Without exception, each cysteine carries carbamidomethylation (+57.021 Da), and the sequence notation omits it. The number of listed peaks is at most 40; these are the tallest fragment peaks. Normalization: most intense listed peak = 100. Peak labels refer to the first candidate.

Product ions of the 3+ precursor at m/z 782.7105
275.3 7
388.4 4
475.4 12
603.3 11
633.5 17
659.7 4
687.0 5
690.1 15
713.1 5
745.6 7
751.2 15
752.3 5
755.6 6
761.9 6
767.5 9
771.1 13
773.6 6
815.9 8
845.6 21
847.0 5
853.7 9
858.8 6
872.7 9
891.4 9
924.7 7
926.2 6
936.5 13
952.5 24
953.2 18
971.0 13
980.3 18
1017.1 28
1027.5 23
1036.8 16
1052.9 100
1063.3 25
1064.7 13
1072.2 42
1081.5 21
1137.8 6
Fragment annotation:
ion	m/z
y3	275.3
y4	388.4
y5	475.4
y6	603.3
y11^2	633.5
b11^2	687.0
y12^2	690.1
b12^2	751.2
b13^2	815.9
y8	845.6
b14^2	872.7
b15^2	936.5
y16^2	952.5
b16-H2O^2	971.0
b16^2	980.3
y17^2	1017.1
b17-H2O^2	1027.5
b17^2	1036.8
y18^2	1052.9
b18-H2O^2 or b9-H2O	1063.3
b18^2	1072.2
b9	1081.5
y10	1137.8
Candidate sequences:
1. [+42.0106]-AEAESM[+15.9949]YQIKYEELQSLAGK, probability 75%
2. other, probability 25%
Measured neutral mass: 2345.110 Da

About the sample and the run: Sample source (organism): Homo sapiens. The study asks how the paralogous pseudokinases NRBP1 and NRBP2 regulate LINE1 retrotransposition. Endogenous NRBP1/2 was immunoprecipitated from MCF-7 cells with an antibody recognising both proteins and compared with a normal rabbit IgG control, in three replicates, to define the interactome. Experimental condition: strain: MCF-7; material: cells; extract: immunoprecipitate, in-gel trypsin digest. Digestion protease: trypsin. Fragments were measured at unit resolution, so match them within 0.5 m/z.